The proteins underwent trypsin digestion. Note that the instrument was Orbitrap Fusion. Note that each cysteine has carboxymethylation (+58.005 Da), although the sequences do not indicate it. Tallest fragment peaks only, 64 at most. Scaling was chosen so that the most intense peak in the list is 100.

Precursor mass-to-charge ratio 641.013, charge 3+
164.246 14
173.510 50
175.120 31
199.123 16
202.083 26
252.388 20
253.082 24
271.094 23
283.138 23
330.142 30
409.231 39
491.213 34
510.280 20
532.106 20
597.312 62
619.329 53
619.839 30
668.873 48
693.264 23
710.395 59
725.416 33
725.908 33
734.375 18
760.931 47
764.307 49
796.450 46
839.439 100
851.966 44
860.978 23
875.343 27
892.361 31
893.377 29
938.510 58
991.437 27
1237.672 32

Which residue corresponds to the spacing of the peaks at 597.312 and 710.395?
For a gap of 113.083, the match is leucine or isoleucine (L/I), with residue mass 113.084.

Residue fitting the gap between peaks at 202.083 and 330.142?
The gap comes to 128.059. The residue that fits is glutamine (Q), residue mass 128.059.

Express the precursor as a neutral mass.
In daltons, 1920.017, from (m/z − 1.00728) × 3.

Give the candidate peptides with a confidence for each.
- SNQAALVGNKVEISTPHR: almost certain

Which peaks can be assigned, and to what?
y7 at 839.439, y5 at 597.312, y6 at 710.395, y8 at 938.510, y12++ at 668.873, y14++ at 760.931, y15++ at 796.450, y16-NH3++ at 851.966, y3 at 409.231, y13++ at 725.416, y11 at 1237.672, y1 at 175.120, b3 at 330.142, b2 at 202.083, y4 at 510.280

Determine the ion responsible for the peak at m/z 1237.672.
Identity of m/z 1237.672: y11 - the last 11 residues (GNKVEISTPHR), charge 1+.

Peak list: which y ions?
y1, y3, y4, y5, y6, y7, y8, y11, y12, y13, y14 and y15.

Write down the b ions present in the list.
b2 and b3.